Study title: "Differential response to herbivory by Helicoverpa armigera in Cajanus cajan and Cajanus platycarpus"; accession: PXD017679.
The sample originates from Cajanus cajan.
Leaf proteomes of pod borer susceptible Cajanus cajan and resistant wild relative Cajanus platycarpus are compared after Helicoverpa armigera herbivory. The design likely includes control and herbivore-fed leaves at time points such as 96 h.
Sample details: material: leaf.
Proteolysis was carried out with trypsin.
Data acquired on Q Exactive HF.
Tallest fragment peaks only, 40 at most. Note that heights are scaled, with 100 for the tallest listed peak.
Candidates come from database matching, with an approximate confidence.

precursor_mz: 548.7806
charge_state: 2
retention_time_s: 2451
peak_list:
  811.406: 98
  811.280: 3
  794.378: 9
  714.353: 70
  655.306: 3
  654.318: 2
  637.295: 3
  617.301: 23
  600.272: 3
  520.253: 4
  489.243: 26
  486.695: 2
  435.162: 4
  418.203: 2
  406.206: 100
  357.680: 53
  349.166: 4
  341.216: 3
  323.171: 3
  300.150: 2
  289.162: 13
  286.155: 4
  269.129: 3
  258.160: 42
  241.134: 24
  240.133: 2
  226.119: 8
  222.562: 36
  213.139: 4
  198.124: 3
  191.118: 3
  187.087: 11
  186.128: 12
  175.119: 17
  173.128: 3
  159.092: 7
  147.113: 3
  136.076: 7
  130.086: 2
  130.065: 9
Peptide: WVPPQAENR
Certainty: 99%
Mods: none | Formula: C49H73N15O14 | Precursor mass error: +0.5 ppm | Share of listed intensity explained: 78% | Backbone bonds with an ion: 7 of 8 | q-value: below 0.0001 | Protein: isoleucine--tRNA ligase (KK1_004387, A0A151STI8) | Position in protein: 606-614 | Species: Cajanus cajan | Precursor neutral mass: 1095.547 Da | Order not shown by the fragments: W1-V2
Matched peaks: 175.119 (y1 +R) | 289.162 (y2 +N) | 418.203 (y3 +E) | 489.243 (y4 +A) | 617.301 (y5 +Q) | 714.353 (y6 +P) | 357.680 (y6^2) | 811.406 (y7 +P) | 406.206 (y7^2) | 286.155 (b2 +WV) | 600.272 (y5-NH3) | 300.150 (y5-H2O^2) | 349.166 (y6-NH3^2) | 794.378 (y7-NH3) | 258.160 (a2) | 198.124 (int. PQ-CO) | 226.119 (int. PQ) | 323.171 (int. PPQ) | 637.295 (int. PPQAEN) | 159.092 (W immonium)